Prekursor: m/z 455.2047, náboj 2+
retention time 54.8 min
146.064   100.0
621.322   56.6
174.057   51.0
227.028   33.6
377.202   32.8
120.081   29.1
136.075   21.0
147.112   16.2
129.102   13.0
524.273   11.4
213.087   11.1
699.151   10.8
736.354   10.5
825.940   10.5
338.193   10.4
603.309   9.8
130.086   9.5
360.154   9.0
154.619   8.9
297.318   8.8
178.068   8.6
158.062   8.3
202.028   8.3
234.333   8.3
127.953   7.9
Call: [Acetyl]-MDPFTEK (confident)
Mods: acetylation on the N-terminus | Calculated mass: 908.3950 Da | Backbone bonds with an ion: 5 of 6 | Protein: Anillin (ANLN, Q9NQW6) | Residues: 1-7 | Neutral mass: 908.395 Da
Annotation: a1 (146.064) | y5 (621.322) | b1 (174.057) | y3 (377.202) | F immonium (120.081) | y1 (147.112) | y1-H2O (129.102) | y4 (524.273) | int. DP (213.087) | y6 (736.354) | y5-H2O (603.309) | y1-NH3 (130.086) | int. DPF (360.154)

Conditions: The sample is from Homo sapiens. Sample conditions: strain: HepG2-NTCP-K7; material: cell extract; time: 5 min; extract: streptavidin bead pull-down, urea elution. Peptides were generated by digestion with trypsin. MS2 spectra: HCD, acquired on Orbitrap Exploris 480.